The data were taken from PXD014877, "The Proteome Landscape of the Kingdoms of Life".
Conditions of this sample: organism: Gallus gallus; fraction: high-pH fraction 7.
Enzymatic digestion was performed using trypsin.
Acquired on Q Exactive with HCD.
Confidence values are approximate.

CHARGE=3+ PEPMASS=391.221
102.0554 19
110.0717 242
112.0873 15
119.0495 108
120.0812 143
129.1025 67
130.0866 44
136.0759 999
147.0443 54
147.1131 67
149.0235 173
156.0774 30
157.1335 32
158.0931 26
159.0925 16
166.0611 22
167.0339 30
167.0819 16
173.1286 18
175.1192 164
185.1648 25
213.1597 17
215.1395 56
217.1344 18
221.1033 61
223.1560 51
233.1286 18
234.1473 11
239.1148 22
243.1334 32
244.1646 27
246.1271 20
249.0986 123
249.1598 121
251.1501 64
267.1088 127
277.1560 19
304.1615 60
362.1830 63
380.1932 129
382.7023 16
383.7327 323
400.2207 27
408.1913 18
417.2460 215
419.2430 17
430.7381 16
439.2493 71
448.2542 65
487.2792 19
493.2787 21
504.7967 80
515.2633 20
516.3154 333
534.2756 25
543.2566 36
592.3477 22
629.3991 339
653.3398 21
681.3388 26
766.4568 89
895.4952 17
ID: YLEHLVLER (confidence 99%)
Calculated monoisotopic mass: 1170.6397 Da
Precursor neutral mass: 1170.641 Da
Fragment matches: 175.1192 y1 | 304.1615 y2 | 417.2460 y3 | 516.3154 y4 | 629.3991 y5 | 766.4568 y6 | 383.7327 y6^2 | 895.4952 y7 | 448.2542 y7^2 | 504.7967 y8^2 | 277.1560 b2 | 543.2566 b4 | 158.0931 y1-17 | 400.2207 y3-17 | 439.2493 y7-18^2 | 249.1598 a2 | 515.2633 a4 | 185.1648 internal LV-28 | 213.1597 internal LV | 215.1395 internal LE-28 | 223.1560 internal HL-28 | 239.1148 internal EH-28 | 243.1334 internal LE | 249.0986 internal EH-18 | 251.1501 internal HL | 267.1088 internal EH | 362.1830 internal LEH-18 | 380.1932 internal LEH | 493.2787 internal LEHL | 102.0554 Imm-E | 110.0717 Imm-H | 112.0873 Imm-R-17 | 136.0759 Imm-Y